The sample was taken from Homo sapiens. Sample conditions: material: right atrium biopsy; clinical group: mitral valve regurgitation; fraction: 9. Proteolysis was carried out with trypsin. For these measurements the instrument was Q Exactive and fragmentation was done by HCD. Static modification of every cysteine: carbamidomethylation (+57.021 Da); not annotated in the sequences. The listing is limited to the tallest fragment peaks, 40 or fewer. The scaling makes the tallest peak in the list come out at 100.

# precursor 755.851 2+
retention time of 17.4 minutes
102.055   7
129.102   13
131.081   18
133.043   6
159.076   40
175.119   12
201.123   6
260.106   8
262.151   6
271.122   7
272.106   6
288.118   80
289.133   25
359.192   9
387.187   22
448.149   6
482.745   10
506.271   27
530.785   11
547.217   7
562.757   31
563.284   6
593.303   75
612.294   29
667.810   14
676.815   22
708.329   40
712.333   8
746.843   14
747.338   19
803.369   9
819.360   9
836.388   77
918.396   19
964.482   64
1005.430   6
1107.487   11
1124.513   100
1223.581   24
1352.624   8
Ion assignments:
- immonium E, 102.055
- a2, 131.081
- immonium C(cam), 133.043
- b2, 159.076
- y1, 175.119
- int VC, 260.106
- y2, 262.151
- b3, 288.118
- int CK, 289.133
- a4, 359.192
- b4, 387.187
- y8++, 482.745
- y4, 506.271
- b5, 547.217
- y9++, 562.757
- y5, 593.303
- y10++, 612.294
- y11-H2O++, 667.810
- y11++, 676.815
- y6, 708.329
- y12++, 712.333
- prec-H2O++, 746.843
- prec-NH3++, 747.338
- b7, 803.369
- y7-NH3, 819.360
- y7, 836.388
- b8, 918.396
- y8, 964.482
- b9, 1005.430
- y9-NH3, 1107.487
- y9, 1124.513
- y10, 1223.581
- y11, 1352.624
Putative peptide: SAEVCKQDSPFSR (99%)
Calculated monoisotopic mass: 1509.6882 Da | From protein: A-kinase anchor protein 1, mitochondrial (AKAP1, Q92667) | Residues: 161-173